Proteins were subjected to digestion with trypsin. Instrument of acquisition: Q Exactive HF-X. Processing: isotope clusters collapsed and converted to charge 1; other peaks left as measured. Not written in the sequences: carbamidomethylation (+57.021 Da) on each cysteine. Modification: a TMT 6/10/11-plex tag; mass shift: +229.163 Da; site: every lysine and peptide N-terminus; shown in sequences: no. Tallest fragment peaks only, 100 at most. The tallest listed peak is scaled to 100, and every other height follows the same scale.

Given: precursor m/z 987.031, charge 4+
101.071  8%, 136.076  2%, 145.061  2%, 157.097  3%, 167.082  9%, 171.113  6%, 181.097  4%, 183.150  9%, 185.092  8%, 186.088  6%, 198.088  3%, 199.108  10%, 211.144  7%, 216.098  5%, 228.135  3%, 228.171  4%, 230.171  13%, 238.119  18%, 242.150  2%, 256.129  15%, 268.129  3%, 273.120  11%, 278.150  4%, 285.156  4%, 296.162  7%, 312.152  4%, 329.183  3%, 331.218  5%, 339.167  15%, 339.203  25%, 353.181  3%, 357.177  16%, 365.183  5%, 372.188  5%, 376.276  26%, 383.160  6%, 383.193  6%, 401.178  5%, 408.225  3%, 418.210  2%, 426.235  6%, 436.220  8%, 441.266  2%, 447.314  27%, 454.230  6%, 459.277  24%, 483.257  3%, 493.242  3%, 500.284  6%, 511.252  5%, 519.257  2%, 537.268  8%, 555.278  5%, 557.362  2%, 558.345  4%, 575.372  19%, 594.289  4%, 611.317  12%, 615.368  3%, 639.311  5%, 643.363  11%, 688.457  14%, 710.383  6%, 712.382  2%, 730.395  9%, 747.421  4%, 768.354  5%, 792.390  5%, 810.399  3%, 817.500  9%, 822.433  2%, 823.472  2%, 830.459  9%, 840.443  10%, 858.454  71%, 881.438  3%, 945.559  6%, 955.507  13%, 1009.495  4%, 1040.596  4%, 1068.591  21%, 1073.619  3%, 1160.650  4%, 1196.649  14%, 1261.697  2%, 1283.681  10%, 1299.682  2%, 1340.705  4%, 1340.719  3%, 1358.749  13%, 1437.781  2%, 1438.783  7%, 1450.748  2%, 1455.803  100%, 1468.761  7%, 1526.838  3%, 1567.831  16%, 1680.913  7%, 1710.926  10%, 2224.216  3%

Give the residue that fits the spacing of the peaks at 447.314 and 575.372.
The observed gap, 128.058, agrees with the residue mass of glutamine (Q), 128.059.

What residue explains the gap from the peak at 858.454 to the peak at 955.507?
Observed 97.053, residue mass 97.053, matched to proline (P).

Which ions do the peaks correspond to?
{"101.071": "imm Q", "145.061": "int(SG)", "157.097": "int(PS-CO)", "167.082": "int(PS-H2O)", "171.113": "int(TP-CO)", "181.097": "int(TP-H2O)", "183.150": "int(PL-CO)", "185.092": "int(PS)", "186.088": "int(GQ)", "198.088": "int(SQ-H2O)", "199.108": "int(TP)", "211.144": "int(PL)", "216.098": "int(SQ)", "228.135": "int(QV)", "230.171": "whole tag", "238.119": "int(PSA-H2O)", "242.150": "int(LQ)", "256.129": "int(PSA)", "273.120": "int(QSG)", "278.150": "int(PTP-H2O)", "285.156": "int(GQV)", "296.162": "int(PTP)", "329.183": "int(LQS)", "331.218": "b_1", "339.203": "int(QPL)", "353.181": "int(PSAP)", "357.177": "int(PSAT)", "372.188": "int(SGQV)", "376.276": "y_1", "383.193": "int(PTPS)", "401.178": "int(QSGQ)", "426.235": "int(SQPL)", "441.266": "b_2-H2O", "447.314": "y_2", "454.230": "int(PSATP)", "459.277": "b_2", "483.257": "int(PLQSG)", "511.252": "int(PPTSQ)", "555.278": "int(PSATPT)", "557.362": "y_3-H2O", "558.345": "y_3-NH3", "575.372": "y_3", "611.317": "int(PLQSGQ)", "615.368": "a_4", "639.311": "int(PPTSQQ)", "643.363": "b_4", "688.457": "y_4", "712.382": "b_5-H2O", "730.395": "b_5", "817.500": "y_5", "830.459": "a_6", "840.443": "b_6-H2O", "858.454": "b_6", "945.559": "y_6", "955.507": "b_7", "1040.596": "a_8", "1068.591": "b_8", "1073.619": "y_7", "1160.650": "y_8", "1196.649": "b_9", "1261.697": "y_9", "1283.681": "b_10", "1340.705": "b_11", "1358.749": "y_10", "1437.781": "y_11-H2O", "1438.783": "y_11-NH3", "1450.748": "b_12-H2O", "1455.803": "y_11", "1468.761": "b_12", "1526.838": "y_12", "1567.831": "b_13", "1680.913": "b_14", "1710.926": "y_14"}

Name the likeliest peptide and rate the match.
{"TQPSSQPLQSGQVLPSATPTPSAPPTSQQELQAK": "very high"}